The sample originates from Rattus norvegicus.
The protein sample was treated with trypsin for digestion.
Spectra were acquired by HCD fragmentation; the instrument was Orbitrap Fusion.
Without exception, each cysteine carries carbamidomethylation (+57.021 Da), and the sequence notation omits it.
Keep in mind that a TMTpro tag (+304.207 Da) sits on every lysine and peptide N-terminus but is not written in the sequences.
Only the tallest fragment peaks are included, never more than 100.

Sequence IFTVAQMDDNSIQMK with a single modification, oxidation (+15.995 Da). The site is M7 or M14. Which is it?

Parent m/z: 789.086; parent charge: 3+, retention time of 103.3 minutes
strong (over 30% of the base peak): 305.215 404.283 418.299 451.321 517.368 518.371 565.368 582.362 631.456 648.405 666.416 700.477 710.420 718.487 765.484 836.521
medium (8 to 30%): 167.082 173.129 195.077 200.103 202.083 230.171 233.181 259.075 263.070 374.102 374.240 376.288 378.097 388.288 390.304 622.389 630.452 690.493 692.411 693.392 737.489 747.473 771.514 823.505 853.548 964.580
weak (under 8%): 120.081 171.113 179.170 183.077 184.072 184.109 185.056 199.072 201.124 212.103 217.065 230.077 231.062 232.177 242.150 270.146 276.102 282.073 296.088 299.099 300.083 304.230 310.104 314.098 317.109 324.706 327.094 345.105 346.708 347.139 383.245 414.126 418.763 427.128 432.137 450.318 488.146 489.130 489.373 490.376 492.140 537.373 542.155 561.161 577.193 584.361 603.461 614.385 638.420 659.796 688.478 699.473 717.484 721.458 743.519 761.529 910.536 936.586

Site = M7; peptide = IFTVAQM[+15.9949]DDNSIQMK. Judged by y2 at 582.362, y3 at 710.420 and y4 at 823.505, the fit is to M7 and not to M14.

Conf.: very high
Peak assignments: imm F 120.081; VA internal 171.113; TV-28 internal 173.129; NS-18 internal 184.072; AQ internal 200.103; TV internal 201.124; NS internal 202.083; DN internal 230.077; DD internal 231.062; IQ internal 242.150; M[+15.9949]D internal 263.070; QM[+15.9949] internal 276.102; DNS-18 internal 299.099; whole tag 305.215; DNS internal 317.109; DDN internal 345.105; AQM[+15.9949] internal 347.139; M[+15.9949]DD internal 378.097; a1 390.304; b1 418.299; DDNS internal 432.137; y1 451.321; M[+15.9949]DDN internal 492.140; a2 537.373; b2 565.368; y2 582.362; a3 638.420; b3-18 648.405; b3 666.416; y3-18 692.411; y3-17 693.392; y3 710.420; a4 737.489; b4-18 747.473; b4 765.484; y4 823.505; b5 836.521; y5 910.536; a6 936.586; b6 964.580